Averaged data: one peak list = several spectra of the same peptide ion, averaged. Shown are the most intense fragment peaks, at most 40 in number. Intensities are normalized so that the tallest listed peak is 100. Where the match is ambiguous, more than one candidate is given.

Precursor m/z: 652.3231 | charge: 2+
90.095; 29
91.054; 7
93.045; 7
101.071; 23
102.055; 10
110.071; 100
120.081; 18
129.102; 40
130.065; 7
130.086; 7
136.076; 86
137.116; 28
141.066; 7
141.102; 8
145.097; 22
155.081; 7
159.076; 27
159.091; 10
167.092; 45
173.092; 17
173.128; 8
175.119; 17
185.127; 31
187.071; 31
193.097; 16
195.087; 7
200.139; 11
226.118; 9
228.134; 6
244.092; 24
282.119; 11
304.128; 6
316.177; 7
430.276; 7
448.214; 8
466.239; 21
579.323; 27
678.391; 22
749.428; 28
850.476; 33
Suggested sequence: DAGYTAVISH[+57.0215]R[+57.0215], 60%
Explained peaks: 110.071 imm(H), 136.076 imm(Y), 159.076 a2, 187.071 b2, 244.092 b3

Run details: The biological material was derived from Escherichia coli. Ion dissociation was performed by HCD.